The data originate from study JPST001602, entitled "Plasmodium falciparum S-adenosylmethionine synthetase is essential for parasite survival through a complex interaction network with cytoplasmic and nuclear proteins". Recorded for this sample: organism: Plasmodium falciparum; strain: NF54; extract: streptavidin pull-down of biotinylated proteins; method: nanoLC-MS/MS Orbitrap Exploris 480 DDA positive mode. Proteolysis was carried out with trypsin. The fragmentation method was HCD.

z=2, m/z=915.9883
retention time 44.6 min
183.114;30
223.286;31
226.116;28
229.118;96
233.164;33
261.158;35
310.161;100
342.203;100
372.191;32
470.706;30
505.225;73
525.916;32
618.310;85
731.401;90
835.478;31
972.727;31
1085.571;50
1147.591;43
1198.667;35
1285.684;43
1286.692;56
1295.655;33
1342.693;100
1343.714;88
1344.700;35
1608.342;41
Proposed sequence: IDIFGSLK(+226.08)ILDENK, high
Modified residues: biotinylation on K8
Theoretical neutral mass: 1829.9597 Da
Bond coverage: 10 of 13
Order not fixed by the main ion series: I1-D2, D11-E12, N13-K14
Fragment matches: {"229.118": "b2", "261.158": "y2", "342.203": "b3", "372.191": "y3-H2O", "505.225": "y4", "618.310": "y5", "731.401": "y6", "1085.571": "y7", "1198.667": "y8", "1285.684": "y9", "1286.692": "y9 isotope", "1342.693": "y10"}